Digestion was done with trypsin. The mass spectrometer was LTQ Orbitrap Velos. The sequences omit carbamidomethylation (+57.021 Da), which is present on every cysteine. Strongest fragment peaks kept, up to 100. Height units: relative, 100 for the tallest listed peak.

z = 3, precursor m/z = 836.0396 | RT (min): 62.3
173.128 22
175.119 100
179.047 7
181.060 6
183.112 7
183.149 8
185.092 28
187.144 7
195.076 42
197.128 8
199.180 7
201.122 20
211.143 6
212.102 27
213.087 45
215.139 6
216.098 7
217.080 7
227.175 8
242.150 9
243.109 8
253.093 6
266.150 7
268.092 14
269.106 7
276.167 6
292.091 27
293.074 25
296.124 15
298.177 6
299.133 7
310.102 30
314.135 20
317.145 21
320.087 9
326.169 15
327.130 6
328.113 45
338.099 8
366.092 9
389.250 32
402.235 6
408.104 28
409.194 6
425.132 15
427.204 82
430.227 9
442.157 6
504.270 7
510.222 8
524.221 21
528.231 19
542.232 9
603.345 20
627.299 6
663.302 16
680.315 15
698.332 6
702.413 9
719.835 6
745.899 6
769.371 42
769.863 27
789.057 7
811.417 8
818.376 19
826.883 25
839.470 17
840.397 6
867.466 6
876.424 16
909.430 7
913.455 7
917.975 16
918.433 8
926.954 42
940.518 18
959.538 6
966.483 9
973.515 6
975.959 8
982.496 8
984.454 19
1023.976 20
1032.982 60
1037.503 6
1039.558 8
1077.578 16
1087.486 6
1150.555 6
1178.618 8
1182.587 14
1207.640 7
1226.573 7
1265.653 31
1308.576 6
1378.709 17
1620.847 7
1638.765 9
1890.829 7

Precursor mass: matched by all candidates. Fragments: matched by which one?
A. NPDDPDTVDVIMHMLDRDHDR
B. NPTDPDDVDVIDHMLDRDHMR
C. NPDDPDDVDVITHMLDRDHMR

A, which is NPDDPDTVDVIMHMLDRDHDR. Matched ions (b and y): 14 for A, 7 for B and 8 for C.

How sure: firm, 99%
Peak labels: int(TV-CO) (173.128), y1 (175.119), int(TV-H2O) (183.112), int(PD-CO) (185.092), b2-NH3 (195.076), int(TV) (201.122), b2 (212.102), int(PD) (213.087), int(DT) (217.080), int(DH) (253.093), int(MH) (269.106), int(PDT-H2O) (296.124), a3 (299.133), b3-NH3 (310.102), int(PDT) (314.135), b3 (327.130), int(PDD) (328.113), y3-H2O (409.194), b4-NH3 (425.132), y3 (427.204), b4 (442.157), y4-H2O (524.221), int(PDTVD) (528.231), y4 (542.232), int(PDTVDV) (627.299), y10++ (663.302), y5-H2O (680.315), y5 (698.332), y11++ (719.835), y12++ (769.371), y13-NH3++ (818.376), y13++ (826.883), y14++ (876.424), y15-NH3++ (918.433), y16++ (984.454), y17-H2O++ (1023.976), y17++ (1032.982)